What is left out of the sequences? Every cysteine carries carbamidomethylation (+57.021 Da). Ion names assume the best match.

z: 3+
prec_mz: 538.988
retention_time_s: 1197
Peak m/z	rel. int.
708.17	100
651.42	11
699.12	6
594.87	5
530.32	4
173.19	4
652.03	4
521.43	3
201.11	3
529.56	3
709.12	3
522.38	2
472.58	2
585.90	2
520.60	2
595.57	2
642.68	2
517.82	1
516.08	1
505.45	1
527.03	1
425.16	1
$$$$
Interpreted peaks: y11++ 530.32 | y12++ 594.87 | y13++ 651.42 | y14++ 708.17 | y14+++ 472.58 | b2 201.11 | y11-H2O++ 521.43 | y12-H2O++ 585.90 | y14-H2O++ 699.12 | a2 173.19
Possible sequences:
1. TVLIEGSGTKPIKGSK (90%)
Modified residues: none
Theoretical neutral mass: 1613.9352 Da
Explained intensity: 86%
Bonds covered: 4 of 15
Protein match: peptidylprolyl isomerase (Tb10.61.0180, Q387Q5)
Location: 39-54

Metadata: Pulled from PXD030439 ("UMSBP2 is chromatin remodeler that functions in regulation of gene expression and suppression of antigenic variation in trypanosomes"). Species of origin: Trypanosoma brucei. The study examines whether the Trypanosoma brucei zinc-finger protein UMSBP2 acts as a chromatin remodeler. Proteins binding UMSBP2 were captured from cell lysate on an affinity column carrying UMSBP2, eluted with high salt, separated by SDS-PAGE, and gel bands were identified by LC-MS/MS. Recorded for this sample: material: cell lysate; treatment: affinity pull-down with TbUMSBP2 bait; extract: high-salt eluate, SDS-PAGE gel band, tryptic digest. The peptides result from digestion with trypsin. The instrument in this experiment was LTQ Orbitrap; ions were fragmented by CID. Expect fragment mass errors of up to 0.5 m/z.